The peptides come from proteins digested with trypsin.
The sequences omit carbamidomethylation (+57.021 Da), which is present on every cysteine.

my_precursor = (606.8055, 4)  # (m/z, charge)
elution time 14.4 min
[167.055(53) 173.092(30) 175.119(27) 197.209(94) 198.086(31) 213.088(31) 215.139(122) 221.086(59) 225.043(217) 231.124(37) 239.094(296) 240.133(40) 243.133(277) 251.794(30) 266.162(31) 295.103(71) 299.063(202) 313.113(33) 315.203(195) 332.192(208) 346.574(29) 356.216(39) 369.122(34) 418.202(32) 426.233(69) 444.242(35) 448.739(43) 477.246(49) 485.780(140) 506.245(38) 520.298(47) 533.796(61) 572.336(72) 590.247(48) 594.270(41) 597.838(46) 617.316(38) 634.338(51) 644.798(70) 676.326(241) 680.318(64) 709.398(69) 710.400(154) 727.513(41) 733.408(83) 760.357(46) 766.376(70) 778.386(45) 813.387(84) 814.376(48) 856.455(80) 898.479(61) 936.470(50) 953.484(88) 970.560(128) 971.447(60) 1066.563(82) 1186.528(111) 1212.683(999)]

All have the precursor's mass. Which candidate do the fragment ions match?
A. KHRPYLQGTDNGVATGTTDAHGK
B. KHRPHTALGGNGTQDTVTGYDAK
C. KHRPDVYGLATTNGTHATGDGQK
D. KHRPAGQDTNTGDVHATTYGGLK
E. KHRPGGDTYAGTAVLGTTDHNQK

C: KHRPDVYGLATTNGTHATGDGQK.

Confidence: 99%
Interpreted peaks:
- y(3), 332.19
- y(7), 676.33
- y(8), 813.39
- y(10), 971.45
- y(12), 1186.53
- b(2), 266.16
- b(5), 634.34
- b(6), 733.41
- b(7)^2+, 448.74
- b(8), 953.48
- b(8)^2+, 477.25
- b(9), 1066.56
- b(9)^2+, 533.80
- b(5)-NH3, 617.32
- b(8)-NH3, 936.47
- internal-HRPD, 506.25